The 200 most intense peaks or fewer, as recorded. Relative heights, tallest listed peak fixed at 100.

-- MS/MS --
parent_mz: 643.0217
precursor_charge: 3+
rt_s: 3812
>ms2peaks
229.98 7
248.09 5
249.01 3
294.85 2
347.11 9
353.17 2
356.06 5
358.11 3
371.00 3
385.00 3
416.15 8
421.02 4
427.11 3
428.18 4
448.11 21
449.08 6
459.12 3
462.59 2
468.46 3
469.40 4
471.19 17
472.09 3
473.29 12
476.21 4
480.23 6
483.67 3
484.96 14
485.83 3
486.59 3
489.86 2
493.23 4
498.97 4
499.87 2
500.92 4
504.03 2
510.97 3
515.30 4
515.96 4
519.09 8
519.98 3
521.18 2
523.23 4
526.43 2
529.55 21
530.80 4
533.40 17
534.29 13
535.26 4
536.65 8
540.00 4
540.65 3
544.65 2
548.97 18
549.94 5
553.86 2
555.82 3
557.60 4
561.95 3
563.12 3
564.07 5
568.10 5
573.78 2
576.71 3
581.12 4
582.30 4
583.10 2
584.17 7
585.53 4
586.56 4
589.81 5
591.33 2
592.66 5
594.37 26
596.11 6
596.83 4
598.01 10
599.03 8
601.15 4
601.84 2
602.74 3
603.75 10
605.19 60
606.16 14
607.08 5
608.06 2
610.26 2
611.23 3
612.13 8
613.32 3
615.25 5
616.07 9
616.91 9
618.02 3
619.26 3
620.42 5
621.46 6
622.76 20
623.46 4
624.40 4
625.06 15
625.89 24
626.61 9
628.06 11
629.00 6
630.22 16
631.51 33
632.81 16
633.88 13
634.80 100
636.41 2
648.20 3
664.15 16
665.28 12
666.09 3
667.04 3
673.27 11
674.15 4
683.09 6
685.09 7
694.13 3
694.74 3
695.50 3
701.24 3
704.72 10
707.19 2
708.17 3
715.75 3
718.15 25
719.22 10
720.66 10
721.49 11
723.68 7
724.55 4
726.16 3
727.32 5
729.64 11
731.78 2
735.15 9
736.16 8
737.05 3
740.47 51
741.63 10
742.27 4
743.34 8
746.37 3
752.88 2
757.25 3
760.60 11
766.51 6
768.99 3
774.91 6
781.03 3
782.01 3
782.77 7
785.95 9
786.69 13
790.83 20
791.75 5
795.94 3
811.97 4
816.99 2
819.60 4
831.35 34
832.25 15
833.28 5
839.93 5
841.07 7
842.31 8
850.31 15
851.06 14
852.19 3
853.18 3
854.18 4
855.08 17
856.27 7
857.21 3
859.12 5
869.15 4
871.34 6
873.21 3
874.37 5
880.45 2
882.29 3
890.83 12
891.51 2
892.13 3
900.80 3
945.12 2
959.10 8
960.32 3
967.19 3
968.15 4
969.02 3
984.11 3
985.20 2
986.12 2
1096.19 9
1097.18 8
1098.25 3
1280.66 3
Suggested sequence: VQQLEQELQIAQATVTK [99%]
Molecular formula: C83H143N23O29; Calculated monoisotopic mass: 1926.0422 Da; Mass error: +0.6 ppm; Explained intensity: 31%; Cleavages seen: 14 of 16; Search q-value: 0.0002; Residues the ladder does not order: V1-Q2, A11-Q12
Assigned peaks:
| m/z | ion |
|---|---|
| 248.09 | y2 |
| 347.11 | y3 |
| 356.06 | b3 |
| 448.11 | y4 |
| 449.08 | y4 isotope |
| 484.96 | b8 2+ |
| 519.09 | y5 |
| 519.98 | y5 isotope |
| 536.65 | y10 2+ |
| 548.97 | b9 2+ |
| 598.01 | b5 |
| 605.19 | b10 2+ |
| 630.22 | y6-NH3 |
| 631.51 | b11-H2O 2+ |
| 704.72 | b12 2+ |
| 718.15 | y7 |
| 719.22 | y7 isotope |
| 726.16 | b6 |
| 729.64 | y13 2+ |
| 740.47 | b13 2+ |
| 786.69 | y14 2+ |
| 790.83 | b14 2+ |
| 831.35 | y8 |
| 832.25 | y8 isotope |
| 850.31 | y15 2+ |
| 855.08 | b7 |
| 856.27 | b7 isotope |
| 890.83 | b16 2+ |

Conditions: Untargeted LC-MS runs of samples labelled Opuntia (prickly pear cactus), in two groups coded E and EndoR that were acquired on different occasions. The proteins had been digested by trypsin. Spectra were acquired by CID fragmentation. The fragment scans are low resolution (about ±0.5 m/z).